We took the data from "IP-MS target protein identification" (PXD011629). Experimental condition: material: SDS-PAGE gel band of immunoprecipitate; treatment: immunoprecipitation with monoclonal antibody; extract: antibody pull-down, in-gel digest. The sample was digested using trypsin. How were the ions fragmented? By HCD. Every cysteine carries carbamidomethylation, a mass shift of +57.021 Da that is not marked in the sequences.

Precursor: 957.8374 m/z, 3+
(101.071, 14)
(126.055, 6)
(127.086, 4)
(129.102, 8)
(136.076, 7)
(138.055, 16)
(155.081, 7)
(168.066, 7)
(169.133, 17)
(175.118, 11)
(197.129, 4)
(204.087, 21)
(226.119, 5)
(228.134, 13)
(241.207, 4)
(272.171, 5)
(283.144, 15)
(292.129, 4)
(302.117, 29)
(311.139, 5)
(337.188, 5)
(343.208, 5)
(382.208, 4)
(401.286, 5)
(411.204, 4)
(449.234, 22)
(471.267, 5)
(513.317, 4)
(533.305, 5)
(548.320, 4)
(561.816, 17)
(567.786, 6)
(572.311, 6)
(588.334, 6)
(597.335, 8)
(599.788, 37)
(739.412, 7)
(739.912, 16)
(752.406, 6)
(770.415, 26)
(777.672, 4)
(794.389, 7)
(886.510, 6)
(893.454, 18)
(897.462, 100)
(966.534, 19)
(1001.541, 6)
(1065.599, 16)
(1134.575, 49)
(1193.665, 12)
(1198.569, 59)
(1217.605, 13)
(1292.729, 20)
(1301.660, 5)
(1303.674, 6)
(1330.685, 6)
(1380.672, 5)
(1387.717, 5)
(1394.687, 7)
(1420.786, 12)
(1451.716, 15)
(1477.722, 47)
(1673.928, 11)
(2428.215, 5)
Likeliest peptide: KAVQGGGATPVVGAVQGPVPGM(ox)PPMTQAPR (0.99)
Mods: oxidation on M22 | Calculated monoisotopic mass: 2870.4895 Da | Mass error: +0.3 ppm | Matched intensity: 70% | Backbone bonds with an ion: 15 of 29 | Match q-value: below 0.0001 | Organism: Homo sapiens | Order not fixed by the main ion series: K1-T9, P10-V11, P18-V19, P20-M22, P23-M25
Labelled peaks: y(1) 175.12, y(2) 272.17, y(3) 343.21, y(4) 471.27, y(5) 572.31, y(8) 897.46, y(8)(2+) 449.23, y(11) 1198.57, y(11)(2+) 599.79, y(13) 1394.69, y(14) 1451.72, b(9) 770.42, b(11) 966.53, b(12) 1065.60, b(12)(2+) 533.31, b(13)(2+) 561.82, b(14) 1193.67, b(14)(2+) 597.34, b(15) 1292.73, b(16) 1420.79, b(17)(2+) 739.41, b(19) 1673.93, y(11)-CH4SO 1134.58, y(11)-CH4SO(2+) 567.79, y(13)-CH4SO 1330.69, y(14)-CH4SO 1387.72, y(26)-NH3 2428.22, b(9)-H2O 752.41, b(14)-H2O(2+) 588.33, internal GP-CO 127.09, internal GP 155.08, internal PV-CO 169.13, internal PV 197.13, internal VQ 228.13, internal PGM(ox) 302.12, internal VQGP 382.21, Imm-Q 101.07